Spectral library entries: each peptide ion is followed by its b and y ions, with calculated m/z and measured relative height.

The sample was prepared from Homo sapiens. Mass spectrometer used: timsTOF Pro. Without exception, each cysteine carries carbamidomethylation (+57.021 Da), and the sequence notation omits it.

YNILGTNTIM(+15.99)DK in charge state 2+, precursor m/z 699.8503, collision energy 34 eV
x = 262.140 y = 0.13 id = y2+
x = 278.114 y = 0.23 id = b2+
x = 391.198 y = 1.00 id = b3+
x = 409.175 y = 0.22 id = y3+
x = 504.282 y = 0.22 id = b4+
x = 522.259 y = 0.14 id = y4+
x = 561.303 y = 0.04 id = b5+
x = 623.307 y = 0.07 id = y5+
x = 662.351 y = 0.09 id = b6+
x = 737.350 y = 0.27 id = y6+
x = 776.394 y = 0.06 id = b7+
x = 838.398 y = 0.09 id = y7+
x = 877.441 y = 0.14 id = b8+
x = 895.419 y = 0.78 id = y8+
x = 990.525 y = 0.02 id = b9+
x = 1008.503 y = 0.53 id = y9+
x = 1121.587 y = 0.15 id = y10+
x = 1235.630 y = 0.06 id = y11+
x = 1252.588 y = 0.03 id = b11+

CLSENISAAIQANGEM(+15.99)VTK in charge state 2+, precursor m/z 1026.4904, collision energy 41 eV
x = 490.197 y = 0.72 id = b4+
x = 494.264 y = 1.00 id = y4+
x = 604.240 y = 0.82 id = b5+
x = 717.324 y = 0.54 id = b6+
x = 794.371 y = 0.54 id = y7+
x = 804.356 y = 0.64 id = b7+
x = 1059.514 y = 0.55 id = b10+
x = 1335.657 y = 0.42 id = y13+

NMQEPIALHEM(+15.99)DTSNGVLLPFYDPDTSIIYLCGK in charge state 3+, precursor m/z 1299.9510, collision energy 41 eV
x = 364.165 y = 0.59 id = y3+
x = 477.249 y = 0.50 id = y4+
x = 640.312 y = 0.64 id = y5+
x = 894.929 y = 1.00 id = y15++
x = 942.417 y = 0.84 id = b17++
x = 998.959 y = 0.42 id = b18++
x = 1008.013 y = 0.18 id = y17++
x = 1034.509 y = 0.76 id = b9+
x = 1055.501 y = 0.75 id = b19++
x = 1057.548 y = 0.09 id = y18++
x = 1163.551 y = 0.93 id = b10+
x = 1266.640 y = 0.44 id = y11+
x = 1310.587 y = 0.66 id = b11+
x = 1473.170 y = 0.26 id = b26++

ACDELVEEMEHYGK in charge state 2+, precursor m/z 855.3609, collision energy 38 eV
x = 347.102 y = 0.48 id = b3+
x = 367.198 y = 0.81 id = y3+
x = 476.145 y = 0.50 id = b4+
x = 504.257 y = 0.46 id = y4+
x = 589.229 y = 1.00 id = b5+
x = 633.299 y = 0.64 id = y5+
x = 688.297 y = 0.34 id = b6+
x = 764.340 y = 0.86 id = y6+
x = 817.340 y = 0.59 id = b7+
x = 893.382 y = 0.34 id = y7+
x = 946.382 y = 0.36 id = b8+
x = 1022.425 y = 0.35 id = y8+
x = 1121.493 y = 0.13 id = y9+
x = 1234.577 y = 0.46 id = y10+
x = 1363.620 y = 0.06 id = y11+
x = 1478.647 y = 0.19 id = y12+

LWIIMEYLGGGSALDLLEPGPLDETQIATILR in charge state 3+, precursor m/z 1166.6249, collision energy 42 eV
x = 300.171 y = 0.56 id = b2+
x = 401.287 y = 0.38 id = y3+
x = 413.255 y = 0.49 id = b3+
x = 526.339 y = 0.50 id = b4+
x = 573.372 y = 0.30 id = y5+
x = 685.388 y = 0.43 id = y12++
x = 762.425 y = 1.00 id = y14++
x = 786.422 y = 0.45 id = b6+
x = 826.946 y = 0.59 id = y15++
x = 915.562 y = 0.09 id = y8+
x = 940.030 y = 0.32 id = y17++
x = 949.485 y = 0.53 id = b7+
x = 997.544 y = 0.63 id = y18++
x = 1062.569 y = 0.28 id = b8+
x = 1159.632 y = 0.29 id = y10+
x = 1523.843 y = 0.24 id = y14+
x = 1652.885 y = 0.36 id = y15+

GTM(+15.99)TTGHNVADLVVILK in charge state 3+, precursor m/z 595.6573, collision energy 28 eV
x = 260.197 y = 0.65 id = y2+
x = 373.281 y = 0.49 id = y3+
x = 400.268 y = 0.52 id = y7++
x = 407.159 y = 0.54 id = b4+
x = 408.669 y = 1.00 id = b8++
x = 458.203 y = 0.67 id = b9++
x = 472.349 y = 0.73 id = y4+
x = 493.722 y = 0.41 id = b10++
x = 508.207 y = 0.05 id = b5+
x = 551.235 y = 0.65 id = b11++
x = 571.418 y = 0.23 id = y5+
x = 607.777 y = 0.40 id = b12++
x = 610.872 y = 0.95 id = y11++
x = 639.382 y = 0.69 id = y12++
x = 684.502 y = 0.44 id = y6+
x = 689.906 y = 0.78 id = y13++
x = 740.430 y = 0.05 id = y14++
x = 763.388 y = 0.41 id = b15++
x = 799.529 y = 0.61 id = y7+
x = 813.948 y = 0.53 id = y15++
x = 816.331 y = 0.43 id = b8+
x = 870.566 y = 0.41 id = y8+
x = 915.399 y = 0.36 id = b9+
x = 969.634 y = 0.31 id = y9+
x = 986.436 y = 0.42 id = b10+
x = 1083.677 y = 0.34 id = y10+
x = 1101.463 y = 0.34 id = b11+

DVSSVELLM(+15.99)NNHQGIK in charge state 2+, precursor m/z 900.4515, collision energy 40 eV
x = 215.103 y = 0.55 id = b2+
x = 260.197 y = 0.38 id = y2+
x = 302.135 y = 0.71 id = b3+
x = 317.218 y = 0.53 id = y3+
x = 389.167 y = 0.75 id = b4+
x = 445.277 y = 0.87 id = y4+
x = 488.235 y = 0.27 id = b5+
x = 582.336 y = 0.49 id = y5+
x = 617.278 y = 0.46 id = b6+
x = 696.379 y = 0.70 id = y6+
x = 730.362 y = 1.00 id = b7+
x = 810.422 y = 0.51 id = y7+
x = 843.446 y = 0.66 id = b8+
x = 957.457 y = 0.83 id = y8+
x = 1070.541 y = 0.29 id = y9+
x = 1183.625 y = 0.06 id = y10+
x = 1312.668 y = 0.83 id = y11+
x = 1355.626 y = 0.28 id = b12+
x = 1411.736 y = 0.14 id = y12+

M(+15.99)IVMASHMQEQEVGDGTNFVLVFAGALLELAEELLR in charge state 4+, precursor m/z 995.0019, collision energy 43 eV
x = 261.127 y = 0.19 id = b2+
x = 288.203 y = 0.23 id = y2+
x = 360.195 y = 0.22 id = b3+
x = 401.287 y = 0.19 id = y3+
x = 486.772 y = 0.38 id = y8++
x = 491.236 y = 1.00 id = b4+
x = 530.330 y = 0.49 id = y4+
x = 587.756 y = 0.44 id = b10++
x = 599.856 y = 0.41 id = y10++
x = 651.786 y = 0.38 id = b11++
x = 659.372 y = 0.49 id = y5+
x = 716.307 y = 0.55 id = b12++
x = 730.409 y = 0.76 id = y6+
x = 765.841 y = 0.45 id = b13++
x = 772.938 y = 0.32 id = y14++
x = 786.364 y = 0.37 id = b7+
x = 794.352 y = 0.05 id = b14++
x = 843.493 y = 0.37 id = y7+
x = 879.014 y = 0.35 id = y16++
x = 880.376 y = 0.43 id = b16++
x = 930.900 y = 0.29 id = b17++
x = 972.536 y = 0.22 id = y8+
x = 987.921 y = 0.41 id = b18++
x = 1045.463 y = 0.60 id = b9+
x = 1061.456 y = 0.37 id = b19++
x = 1085.620 y = 0.42 id = y9+
x = 1110.990 y = 0.32 id = b20++
x = 1167.532 y = 0.34 id = b21++
x = 1198.704 y = 0.25 id = y10+
x = 1217.066 y = 0.84 id = b22++
x = 1269.741 y = 0.40 id = y11+
x = 1302.564 y = 0.04 id = b11+
x = 1326.763 y = 0.16 id = y12+
x = 1397.800 y = 0.17 id = y13+
x = 1431.607 y = 0.30 id = b12+

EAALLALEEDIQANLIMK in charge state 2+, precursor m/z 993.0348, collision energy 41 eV
x = 385.208 y = 0.67 id = b4+
x = 498.292 y = 0.44 id = b5+
x = 504.321 y = 0.08 id = y4+
x = 569.329 y = 1.00 id = b6+
x = 618.364 y = 0.08 id = y5+
x = 682.413 y = 0.53 id = b7+
x = 689.401 y = 0.97 id = y6+
x = 811.456 y = 0.25 id = b8+
x = 817.460 y = 0.75 id = y7+
x = 940.499 y = 0.50 id = b9+
x = 1174.614 y = 0.20 id = y10+
x = 1303.656 y = 0.35 id = y11+